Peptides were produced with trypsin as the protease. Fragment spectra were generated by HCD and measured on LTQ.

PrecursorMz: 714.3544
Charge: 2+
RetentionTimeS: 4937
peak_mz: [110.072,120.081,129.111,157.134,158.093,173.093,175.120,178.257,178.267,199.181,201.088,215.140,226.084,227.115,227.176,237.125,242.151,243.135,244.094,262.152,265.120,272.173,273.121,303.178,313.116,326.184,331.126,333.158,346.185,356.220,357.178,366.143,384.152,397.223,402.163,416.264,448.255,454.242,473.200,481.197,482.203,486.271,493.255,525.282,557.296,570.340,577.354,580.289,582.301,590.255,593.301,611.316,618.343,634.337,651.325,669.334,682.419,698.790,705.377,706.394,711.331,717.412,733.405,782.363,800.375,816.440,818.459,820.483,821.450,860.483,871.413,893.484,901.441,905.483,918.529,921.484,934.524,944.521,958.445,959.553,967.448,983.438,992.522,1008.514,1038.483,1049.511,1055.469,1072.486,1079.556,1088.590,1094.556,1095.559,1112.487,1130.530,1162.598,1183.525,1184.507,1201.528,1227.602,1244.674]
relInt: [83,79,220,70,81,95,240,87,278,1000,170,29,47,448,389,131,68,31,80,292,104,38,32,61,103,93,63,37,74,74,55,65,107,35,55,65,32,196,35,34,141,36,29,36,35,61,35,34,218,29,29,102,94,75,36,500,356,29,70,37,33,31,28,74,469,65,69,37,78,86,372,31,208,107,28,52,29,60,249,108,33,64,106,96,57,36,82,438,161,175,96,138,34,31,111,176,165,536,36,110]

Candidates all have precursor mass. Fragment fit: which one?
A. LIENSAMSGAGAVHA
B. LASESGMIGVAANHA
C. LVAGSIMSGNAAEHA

Answer A: LIENSAMSGAGAVHA. The matched b and y ions number 15 for A, 2 for B and 2 for C.

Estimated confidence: 0.99
Matched peaks: {"110.072": "imm H", "199.181": "a2", "215.140": "internal IE-CO", "226.084": "internal EN-H2O", "227.115": "y2", "227.176": "b2", "243.135": "internal IE", "244.094": "internal EN", "273.121": "internal NSA", "313.116": "internal ENS-H2O", "326.184": "y3", "331.126": "internal ENS", "356.220": "b3", "357.178": "internal IEN", "397.223": "y4", "402.163": "internal ENSA", "454.242": "y5", "525.282": "y6", "557.296": "b5", "582.301": "y7", "651.325": "y8-H2O", "669.334": "y8", "782.363": "y9-H2O", "800.375": "y9", "871.413": "y10", "958.445": "y11", "1055.469": "y12-NH3", "1072.486": "y12", "1183.525": "y13-H2O", "1184.507": "y13-NH3", "1201.528": "y13"}